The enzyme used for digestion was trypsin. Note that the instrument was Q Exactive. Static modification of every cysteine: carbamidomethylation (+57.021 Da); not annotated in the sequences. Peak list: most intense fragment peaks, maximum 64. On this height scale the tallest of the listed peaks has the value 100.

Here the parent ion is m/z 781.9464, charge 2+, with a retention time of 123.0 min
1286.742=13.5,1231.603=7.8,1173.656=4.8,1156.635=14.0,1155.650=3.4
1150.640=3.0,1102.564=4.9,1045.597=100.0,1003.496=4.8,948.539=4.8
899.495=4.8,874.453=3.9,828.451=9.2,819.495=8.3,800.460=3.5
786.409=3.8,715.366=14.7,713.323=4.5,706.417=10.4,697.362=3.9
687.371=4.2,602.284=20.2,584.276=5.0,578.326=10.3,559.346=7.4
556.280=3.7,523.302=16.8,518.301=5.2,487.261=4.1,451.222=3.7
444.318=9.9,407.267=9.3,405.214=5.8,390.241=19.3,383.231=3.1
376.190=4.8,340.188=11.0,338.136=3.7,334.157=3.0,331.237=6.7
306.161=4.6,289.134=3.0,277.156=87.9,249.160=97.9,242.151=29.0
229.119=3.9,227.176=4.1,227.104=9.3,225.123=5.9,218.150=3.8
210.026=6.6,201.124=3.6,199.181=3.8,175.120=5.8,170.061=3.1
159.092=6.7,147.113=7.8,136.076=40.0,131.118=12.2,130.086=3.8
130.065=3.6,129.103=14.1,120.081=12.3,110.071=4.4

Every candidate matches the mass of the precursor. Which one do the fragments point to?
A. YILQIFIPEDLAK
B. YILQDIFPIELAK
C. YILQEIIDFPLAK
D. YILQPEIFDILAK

Candidate D. b and y ions matched to peaks: 10 for A, 10 for B, 10 for C and 15 for D.

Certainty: very high
Fragment ions:
* 120.081 = imm F
* 129.103 = y1-H2O
* 130.086 = y1-NH3
* 136.076 = imm Y
* 147.113 = y1
* 199.181 = int. IL-CO
* 201.124 = y2-NH3
* 218.150 = y2
* 227.104 = int. PE
* 227.176 = int. IL
* 229.119 = int. DI
* 242.151 = int. LQ
* 249.160 = a2
* 277.156 = b2
* 331.237 = y3
* 340.188 = int. PEI
* 376.190 = int. IFD
* 390.241 = b3
* 444.318 = y4
* 518.301 = b4
* 523.302 = y9^2+
* 559.346 = y5
* 578.326 = y10-H2O^2+
* 602.284 = int. PEIFD
* 706.417 = y6
* 715.366 = int. PEIFDI
* 819.495 = y7
* 948.539 = y8
* 1045.597 = y9
* 1155.650 = y10-H2O
* 1156.635 = y10-NH3
* 1173.656 = y10
* 1286.742 = y11